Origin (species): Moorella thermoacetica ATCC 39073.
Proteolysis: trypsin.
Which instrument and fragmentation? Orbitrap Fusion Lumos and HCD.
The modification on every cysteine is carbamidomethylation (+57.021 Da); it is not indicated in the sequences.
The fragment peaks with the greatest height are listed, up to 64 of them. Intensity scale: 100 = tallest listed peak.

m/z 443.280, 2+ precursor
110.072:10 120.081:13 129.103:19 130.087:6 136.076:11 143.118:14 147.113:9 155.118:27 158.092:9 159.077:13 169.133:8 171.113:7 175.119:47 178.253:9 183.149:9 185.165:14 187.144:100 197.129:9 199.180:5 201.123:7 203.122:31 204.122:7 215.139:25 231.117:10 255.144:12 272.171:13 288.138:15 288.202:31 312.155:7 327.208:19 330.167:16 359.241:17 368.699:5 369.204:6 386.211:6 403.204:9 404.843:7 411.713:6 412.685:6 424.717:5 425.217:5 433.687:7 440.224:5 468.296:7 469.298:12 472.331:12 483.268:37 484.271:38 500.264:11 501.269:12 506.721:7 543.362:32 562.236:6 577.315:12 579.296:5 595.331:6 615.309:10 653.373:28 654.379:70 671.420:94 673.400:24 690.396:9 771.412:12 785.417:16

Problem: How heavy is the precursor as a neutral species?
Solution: The neutral mass is 884.545 Da, from (m/z − 1.00728) × 2.

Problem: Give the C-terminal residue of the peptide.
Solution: It is arginine (R).

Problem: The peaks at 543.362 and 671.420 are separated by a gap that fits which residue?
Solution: That is a gap of 128.058, so it matches glutamine (Q) (residue mass 128.059).

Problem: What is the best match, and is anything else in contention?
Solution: TIQAIAIR (0.99)

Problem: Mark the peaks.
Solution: 158.092 y1-NH3; 175.119 y1; 187.144 a2; 197.129 b2-H2O; 215.139 b2; 288.202 y2; 359.241 y3; 543.362 y5; 671.420 y6

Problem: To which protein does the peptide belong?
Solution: Corrinoid/iron-sulfur protein large subunit (acsC, Q07340), residues 127 to 134.